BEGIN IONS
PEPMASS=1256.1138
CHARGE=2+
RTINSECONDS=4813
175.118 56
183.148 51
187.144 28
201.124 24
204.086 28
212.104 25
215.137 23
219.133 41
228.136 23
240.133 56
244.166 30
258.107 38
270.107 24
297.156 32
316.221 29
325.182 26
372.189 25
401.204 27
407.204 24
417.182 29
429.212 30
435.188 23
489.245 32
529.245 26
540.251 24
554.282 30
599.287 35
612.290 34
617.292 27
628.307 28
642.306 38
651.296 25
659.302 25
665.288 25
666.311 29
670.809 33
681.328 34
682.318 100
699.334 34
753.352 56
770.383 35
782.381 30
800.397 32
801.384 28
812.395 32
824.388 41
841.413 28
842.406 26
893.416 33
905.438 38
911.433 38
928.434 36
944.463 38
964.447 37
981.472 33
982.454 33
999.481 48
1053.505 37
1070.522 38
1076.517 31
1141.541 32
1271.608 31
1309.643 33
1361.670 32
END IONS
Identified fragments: 219.13 is y2 +SL | 554.28 is y5 +FTS | 429.21 is b3 +[Carbamidomethyl]-QKD | 628.31 is b5 +QA | 699.33 is b6 +A | 770.38 is b7 +A | 841.41 is b8 +A | 928.43 is b9 +S | 999.48 is b10 +A | 1070.52 is b11 +A | 1141.54 is b12 +A | 201.12 is y2-H2O | 297.16 is b2-NH3 | 540.25 is b4-NH3 | 681.33 is b6-H2O | 682.32 is b6-NH3 | 753.35 is b7-NH3 | 824.39 is b8-NH3 | 911.43 is b9-NH3 | 981.47 is b10-H2O | 982.45 is b10-NH3 | 1053.51 is b11-NH3 | 670.81 is b14-NH3++ | 187.14 is internal TI-CO | 215.14 is internal TI | 258.11 is internal AAD | 372.19 is internal KDQ | 401.20 is internal ADTI | 435.19 is internal DAFT
Hits:
  [Carbamidomethyl]-QKDQAAAASAAADTISTLDAFTSSL: 25%
  QKD[Carbamidomethyl]QAAAASAAADTISTLDAFTSSL: 10%

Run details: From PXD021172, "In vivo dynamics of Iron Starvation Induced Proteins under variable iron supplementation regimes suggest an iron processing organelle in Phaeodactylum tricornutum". The sample is from Phaeodactylum tricornutum. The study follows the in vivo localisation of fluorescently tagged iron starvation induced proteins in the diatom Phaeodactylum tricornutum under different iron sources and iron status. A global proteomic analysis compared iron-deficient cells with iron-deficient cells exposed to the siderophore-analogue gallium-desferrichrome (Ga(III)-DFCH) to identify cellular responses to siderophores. Conditions of this sample: material: cells. Proteins were subjected to digestion with trypsin. Instrument | Q Exactive Plus.